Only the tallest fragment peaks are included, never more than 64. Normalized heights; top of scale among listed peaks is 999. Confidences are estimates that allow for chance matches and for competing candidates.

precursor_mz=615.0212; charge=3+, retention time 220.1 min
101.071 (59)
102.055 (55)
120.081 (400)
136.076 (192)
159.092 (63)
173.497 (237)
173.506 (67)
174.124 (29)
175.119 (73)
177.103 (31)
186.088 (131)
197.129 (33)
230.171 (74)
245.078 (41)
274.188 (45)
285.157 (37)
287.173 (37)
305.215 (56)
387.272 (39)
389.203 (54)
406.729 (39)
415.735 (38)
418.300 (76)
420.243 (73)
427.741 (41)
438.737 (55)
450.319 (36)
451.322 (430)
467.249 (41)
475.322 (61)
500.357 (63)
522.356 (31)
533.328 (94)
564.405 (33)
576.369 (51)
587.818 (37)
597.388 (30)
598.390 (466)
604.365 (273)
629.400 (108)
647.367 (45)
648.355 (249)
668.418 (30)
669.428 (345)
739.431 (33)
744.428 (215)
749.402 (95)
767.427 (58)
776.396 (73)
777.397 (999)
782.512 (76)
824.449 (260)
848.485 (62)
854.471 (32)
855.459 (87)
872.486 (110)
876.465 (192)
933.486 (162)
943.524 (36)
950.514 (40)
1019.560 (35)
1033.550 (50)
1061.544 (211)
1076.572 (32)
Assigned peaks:
* 101.07 = imm(Q)
* 102.06 = imm(E)
* 120.08 = imm(F)
* 186.09 = internal GQ
* 245.08 = internal DE
* 285.16 = internal VGQ
* 305.22 = cleaved tag
* 420.24 = b1
* 451.32 = y1
* 533.33 = b2
* 598.39 = y2
* 648.36 = b3
* 669.43 = y3
* 749.40 = a4
* 777.40 = b4
* 782.51 = y4
* 876.47 = b5
* 933.49 = b6
* 1033.55 = a7
* 1061.54 = b7
Ranking:
* (tmtpro)-DLDEVGQLAFK(tmtpro) - 99%
Mods: a TMTpro tag on the N-terminus and a TMTpro tag on K11 | Calculated mass: 1842.0384 Da | Precursor mass error: +1.8 ppm | Intensity explained: 57% | Bond coverage: 10 of 10 | Organism: Mus musculus | Neutral mass: 1842.042 Da

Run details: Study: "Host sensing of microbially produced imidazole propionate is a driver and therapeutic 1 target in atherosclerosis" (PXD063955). The biological source of the sample is Mus musculus. The peptides result from digestion with trypsin. Recorded with HCD fragmentation (instrument: Orbitrap Fusion).